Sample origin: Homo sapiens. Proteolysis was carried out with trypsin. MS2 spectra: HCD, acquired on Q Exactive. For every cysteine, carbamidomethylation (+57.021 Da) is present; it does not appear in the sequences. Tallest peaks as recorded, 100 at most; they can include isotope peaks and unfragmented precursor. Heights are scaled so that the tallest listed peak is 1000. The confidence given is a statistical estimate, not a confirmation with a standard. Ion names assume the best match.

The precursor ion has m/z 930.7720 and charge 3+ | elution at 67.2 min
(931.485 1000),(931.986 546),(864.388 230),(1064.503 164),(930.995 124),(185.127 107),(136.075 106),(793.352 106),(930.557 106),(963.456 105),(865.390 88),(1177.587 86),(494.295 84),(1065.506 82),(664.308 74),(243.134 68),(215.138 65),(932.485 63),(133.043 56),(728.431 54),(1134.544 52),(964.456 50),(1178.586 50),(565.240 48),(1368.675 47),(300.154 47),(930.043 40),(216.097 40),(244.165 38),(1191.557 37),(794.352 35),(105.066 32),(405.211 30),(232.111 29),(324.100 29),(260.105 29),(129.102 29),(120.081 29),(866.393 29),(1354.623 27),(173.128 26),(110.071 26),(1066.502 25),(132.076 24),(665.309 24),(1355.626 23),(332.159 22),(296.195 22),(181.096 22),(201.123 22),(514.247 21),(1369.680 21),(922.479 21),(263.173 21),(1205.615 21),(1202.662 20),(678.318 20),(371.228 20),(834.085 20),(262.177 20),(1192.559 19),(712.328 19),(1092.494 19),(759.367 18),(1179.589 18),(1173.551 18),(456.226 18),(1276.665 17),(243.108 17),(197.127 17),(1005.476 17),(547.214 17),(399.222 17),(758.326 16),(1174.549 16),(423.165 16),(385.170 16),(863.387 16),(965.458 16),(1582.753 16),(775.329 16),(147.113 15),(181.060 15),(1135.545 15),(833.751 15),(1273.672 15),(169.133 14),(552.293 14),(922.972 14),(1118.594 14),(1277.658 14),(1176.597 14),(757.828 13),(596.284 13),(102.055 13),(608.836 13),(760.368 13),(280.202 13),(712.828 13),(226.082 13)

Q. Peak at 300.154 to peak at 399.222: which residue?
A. Subtraction gives 99.068, which matches the residue mass of valine (V) (99.068).

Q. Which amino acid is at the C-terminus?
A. It is arginine (R).

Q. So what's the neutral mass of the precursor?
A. Take the m/z, subtract 1.00728, multiply what remains by 3, and you get 2789.294 Da.

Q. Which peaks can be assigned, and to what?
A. y1 +R[Label:13C(6)15N(4)] 185.127, y3 +GY 405.211, y4 +C 565.240, y5 +V 664.308, y6 +E 793.352, y7 +A 864.388, y8 +V 963.456, y9 +T 1064.503, y10 +L 1177.587, y11 +V 1276.665, b2 +LE 243.134, b3 +G 300.154, b4 +V 399.222, b5 +D 514.247, b10 1092.494, b11 +V 1191.557, b11^2 596.284, b12 +Y 1354.623, b13^2 +C 757.828, b11-H2O 1173.551, a2 215.138, a4 371.228, internal TV-CO 173.128, internal TV 201.123, internal QS 216.097, internal CV-CO 232.111, internal CV 260.105, internal YC 324.100, internal VYC 423.165, internal PEHQSV 678.318, immonium E 102.055, immonium H 110.071, immonium C(cam) 133.043, immonium Y 136.075, y5+i 665.309, b13^2+i 758.326, y6+i 794.352, y7+i 865.390, y7+2i 866.393, y8+i 964.456, y8+2i 965.458, y9+i 1065.506, y9+2i 1066.502, b11-H2O+i 1174.549, y10+i 1178.586, y10+2i 1179.589, b11+i 1192.559, y11+i 1277.658, b12+i 1355.626

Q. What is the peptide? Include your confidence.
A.
1. LEGVDPEHQSVYCVLTVAEVCGYR[Label:13C(6)15N(4)], firm